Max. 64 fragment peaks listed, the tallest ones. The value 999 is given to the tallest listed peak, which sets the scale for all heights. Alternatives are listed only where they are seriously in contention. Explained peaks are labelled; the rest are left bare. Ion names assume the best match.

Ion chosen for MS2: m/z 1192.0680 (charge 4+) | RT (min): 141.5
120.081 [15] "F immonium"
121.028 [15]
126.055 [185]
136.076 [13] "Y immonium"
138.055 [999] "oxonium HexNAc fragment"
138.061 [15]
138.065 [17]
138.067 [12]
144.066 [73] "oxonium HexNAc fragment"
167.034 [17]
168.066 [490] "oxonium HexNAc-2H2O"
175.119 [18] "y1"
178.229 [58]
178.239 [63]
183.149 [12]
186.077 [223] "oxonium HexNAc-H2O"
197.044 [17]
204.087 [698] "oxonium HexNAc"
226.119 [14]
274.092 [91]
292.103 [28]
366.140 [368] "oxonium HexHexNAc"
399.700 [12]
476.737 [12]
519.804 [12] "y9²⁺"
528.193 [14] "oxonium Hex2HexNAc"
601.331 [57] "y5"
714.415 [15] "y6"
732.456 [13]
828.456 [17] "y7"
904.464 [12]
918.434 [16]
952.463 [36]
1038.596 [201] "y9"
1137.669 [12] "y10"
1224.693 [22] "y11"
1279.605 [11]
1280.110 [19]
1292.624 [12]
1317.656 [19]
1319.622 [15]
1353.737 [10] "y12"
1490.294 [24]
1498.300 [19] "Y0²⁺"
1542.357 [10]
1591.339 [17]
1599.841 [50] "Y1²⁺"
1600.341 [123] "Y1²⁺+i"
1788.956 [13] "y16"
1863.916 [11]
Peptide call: LNNLTFLYLDHNALESVPLNLPESLR plus an N-glycan near 1769 Da; its composition is open, taking the precursor as the M+1 isotope peak
Confidence: fairly high
Other candidates: none
Precursor neutral mass: 4764.243 Da

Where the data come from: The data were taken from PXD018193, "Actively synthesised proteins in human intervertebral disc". Sampled organism(s): Homo sapiens. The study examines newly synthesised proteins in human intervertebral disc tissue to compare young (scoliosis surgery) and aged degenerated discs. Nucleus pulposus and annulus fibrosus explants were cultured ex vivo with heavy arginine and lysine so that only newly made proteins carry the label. The sample: material: annulus fibrosus; clinical group: adolescent idiopathic scoliosis (young, non-degenerated); treatment: ex vivo explant culture with heavy arginine and lysine in hypoxia (1% oxygen); time: 7 days; medium: arginine- and lysine-free alpha-MEM with 10% dialysed FBS, Arg6 and Lys4. The digest was prepared with trypsin. Fragment spectra were generated by HCD and measured on Orbitrap Fusion Lumos.